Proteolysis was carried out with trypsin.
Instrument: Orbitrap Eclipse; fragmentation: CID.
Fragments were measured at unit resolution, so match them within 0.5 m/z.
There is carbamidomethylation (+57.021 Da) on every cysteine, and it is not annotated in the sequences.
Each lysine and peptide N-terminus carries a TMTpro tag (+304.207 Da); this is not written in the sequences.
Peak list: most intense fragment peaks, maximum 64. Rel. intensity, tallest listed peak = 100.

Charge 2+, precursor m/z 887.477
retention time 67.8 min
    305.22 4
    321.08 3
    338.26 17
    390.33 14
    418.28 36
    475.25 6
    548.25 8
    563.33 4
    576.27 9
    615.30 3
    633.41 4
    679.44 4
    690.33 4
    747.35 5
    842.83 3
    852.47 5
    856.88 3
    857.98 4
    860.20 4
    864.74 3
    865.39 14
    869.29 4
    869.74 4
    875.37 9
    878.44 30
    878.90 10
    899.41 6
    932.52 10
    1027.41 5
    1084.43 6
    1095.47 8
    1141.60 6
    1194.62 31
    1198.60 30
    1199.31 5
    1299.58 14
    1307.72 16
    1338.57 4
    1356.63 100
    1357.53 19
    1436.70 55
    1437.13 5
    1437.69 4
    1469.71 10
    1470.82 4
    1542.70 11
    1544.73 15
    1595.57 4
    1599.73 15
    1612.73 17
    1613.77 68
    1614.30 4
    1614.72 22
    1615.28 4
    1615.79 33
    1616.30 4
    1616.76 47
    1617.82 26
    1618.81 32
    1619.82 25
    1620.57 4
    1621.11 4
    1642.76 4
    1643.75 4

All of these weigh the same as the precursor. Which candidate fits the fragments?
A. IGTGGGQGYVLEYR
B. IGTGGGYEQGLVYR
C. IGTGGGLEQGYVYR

Answer: A
The number of matched b and y ions is 23 for A, 16 for B and 16 for C.

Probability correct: 99%
Annotated peaks: y2 +YR (338.26); y5 +VLE (679.44); y7 +GY (899.41); y8 +Q (1027.41); y9 +G (1084.43); y10 +G (1141.60); y11 +G (1198.60); y12 +T (1299.58); y13 +G (1356.63); b1 +I (418.28); b2 +G (475.25); b3 +T (576.27); b4 +G (633.41); b5 +G (690.33); b6 +G (747.35); b7 +Q (875.37); b8 +G (932.52); b9 +Y (1095.47); b10 +V (1194.62); b11 +L (1307.72); b12 +E (1436.70); b13 +Y (1599.73); y2-NH3 (321.08); y4-NH3 (563.33); y13-H2O (1338.57); b4-H2O (615.30); a1 (390.33); parent-H2O^2 (878.44); y13 13C (1357.53)